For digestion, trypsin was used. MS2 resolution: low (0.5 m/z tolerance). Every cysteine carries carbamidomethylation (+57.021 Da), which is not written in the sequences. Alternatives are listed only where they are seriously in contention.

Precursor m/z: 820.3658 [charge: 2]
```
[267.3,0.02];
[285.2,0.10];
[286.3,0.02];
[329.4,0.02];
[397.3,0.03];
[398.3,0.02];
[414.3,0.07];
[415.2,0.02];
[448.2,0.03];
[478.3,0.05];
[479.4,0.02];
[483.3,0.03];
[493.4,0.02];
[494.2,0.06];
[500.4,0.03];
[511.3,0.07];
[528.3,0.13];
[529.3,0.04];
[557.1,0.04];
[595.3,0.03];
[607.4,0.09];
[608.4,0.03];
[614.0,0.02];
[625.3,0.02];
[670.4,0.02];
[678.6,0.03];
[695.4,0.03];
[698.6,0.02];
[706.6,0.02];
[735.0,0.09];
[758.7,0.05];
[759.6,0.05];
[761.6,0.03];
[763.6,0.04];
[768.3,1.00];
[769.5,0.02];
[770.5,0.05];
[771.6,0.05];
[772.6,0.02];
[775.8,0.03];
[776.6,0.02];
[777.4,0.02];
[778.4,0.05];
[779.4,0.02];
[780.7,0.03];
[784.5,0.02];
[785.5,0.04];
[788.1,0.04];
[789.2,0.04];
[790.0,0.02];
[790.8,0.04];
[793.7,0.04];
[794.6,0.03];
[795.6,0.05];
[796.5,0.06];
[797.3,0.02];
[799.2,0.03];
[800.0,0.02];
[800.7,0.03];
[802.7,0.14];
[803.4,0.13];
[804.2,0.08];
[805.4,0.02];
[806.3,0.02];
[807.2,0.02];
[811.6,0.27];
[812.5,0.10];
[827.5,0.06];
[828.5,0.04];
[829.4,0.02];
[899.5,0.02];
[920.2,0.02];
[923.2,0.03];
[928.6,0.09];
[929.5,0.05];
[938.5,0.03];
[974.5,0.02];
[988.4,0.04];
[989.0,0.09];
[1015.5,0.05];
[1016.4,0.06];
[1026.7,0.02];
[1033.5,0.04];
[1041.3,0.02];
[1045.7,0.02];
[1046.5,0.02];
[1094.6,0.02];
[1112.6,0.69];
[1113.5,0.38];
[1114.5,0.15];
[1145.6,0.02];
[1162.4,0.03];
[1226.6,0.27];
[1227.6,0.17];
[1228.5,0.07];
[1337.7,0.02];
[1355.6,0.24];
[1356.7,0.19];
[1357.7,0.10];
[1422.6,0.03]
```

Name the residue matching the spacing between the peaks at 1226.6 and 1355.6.
Peak-to-peak difference 129.0; matches glutamate (E), residue mass 129.0.

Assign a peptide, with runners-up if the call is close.
* NGIENPSTGYEMEAK (very high)

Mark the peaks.
| m/z | ion |
|---|---|
| 478.3 | y4 |
| 770.5 | y6 |
| 928.6 | y8 |
| 1112.6 | y10 |
| 1226.6 | y11 |
| 1355.6 | y12 |
| 735.0 | y13++ |
| 285.2 | b3 |
| 414.3 | b4 |
| 528.3 | b5 |
| 625.3 | b6 |
| 1033.5 | b10 |
| 1422.6 | b13 |
| 1094.6 | y10-H2O |
| 1337.7 | y12-H2O |
| 267.3 | b3-H2O |
| 397.3 | b4-NH3 |
| 511.3 | b5-NH3 |
| 695.4 | b7-NH3 |
| 796.5 | b8-NH3 |
| 1016.4 | b10-NH3 |
| 500.4 | a5 |
| 785.5 | a8 |
| 607.4 | y5 or b6-H2O |
| 811.6 | precursor-H2O++ |
| 415.2 | b4 isotope |
| 479.4 | y4 isotope |
| 529.3 | b5 isotope |
| 797.3 | b8-NH3 isotope |
| 929.5 | y8 isotope |
| 1113.5 | y10 isotope |
| 1227.6 | y11 isotope |
| 1356.7 | y12 isotope |